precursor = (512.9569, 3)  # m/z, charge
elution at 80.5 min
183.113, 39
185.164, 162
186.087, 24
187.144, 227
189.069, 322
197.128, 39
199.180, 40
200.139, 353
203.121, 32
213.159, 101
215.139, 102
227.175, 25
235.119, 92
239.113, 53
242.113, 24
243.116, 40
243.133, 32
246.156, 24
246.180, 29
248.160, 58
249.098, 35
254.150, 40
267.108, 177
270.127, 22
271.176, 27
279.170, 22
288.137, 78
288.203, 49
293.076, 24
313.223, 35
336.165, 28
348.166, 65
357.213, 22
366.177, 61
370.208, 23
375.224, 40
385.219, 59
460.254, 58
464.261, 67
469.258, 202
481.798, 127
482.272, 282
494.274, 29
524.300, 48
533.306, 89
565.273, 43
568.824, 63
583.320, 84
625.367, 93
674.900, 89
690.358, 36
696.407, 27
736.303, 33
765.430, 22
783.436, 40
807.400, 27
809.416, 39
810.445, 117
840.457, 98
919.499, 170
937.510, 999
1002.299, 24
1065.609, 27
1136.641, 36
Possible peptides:
* GMVIAKPGSITPHTK: 99%
Mods: none | Monoisotopic mass: 1535.8494 Da | Precursor mass error: -0.3 ppm | Explained intensity: 76% | Bond coverage: 12 of 14 | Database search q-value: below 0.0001
Annotated peaks: 185.164: internal VI-CO; 187.144: internal IT-CO; 189.069: b2; 197.128: internal IT-H2O; 200.139: internal AK; 213.159: internal VI; 215.139: internal IT; 235.119: internal PH; 239.113: internal HT; 242.113: internal PGS; 248.160: y2; 270.127: b3-H2O; 288.137: b3; 313.223: internal IAK; 336.165: internal TPH; 370.208: internal KPGS; 385.219: y3; 460.254: y9-H2O(2+); 464.261: y4-H2O; 469.258: y9(2+); 482.272: y4; 524.300: y10-H2O(2+); 533.306: y10(2+); 568.824: y11(2+); 583.320: y5; 625.367: y12(2+); 674.900: y13(2+); 696.407: y6; 765.430: y7-H2O; 783.436: y7; 840.457: y8; 919.499: y9-H2O; 937.510: y9; 1065.609: y10; 1136.641: y11

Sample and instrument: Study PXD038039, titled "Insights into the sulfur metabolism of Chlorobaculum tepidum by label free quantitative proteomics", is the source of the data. Species sampled: Chlorobaculum tepidum TLS. Sample details: material: whole cell lysate; time: 40 hours post incubation. Protease for the digest: trypsin. Precursor fragmentation: HCD.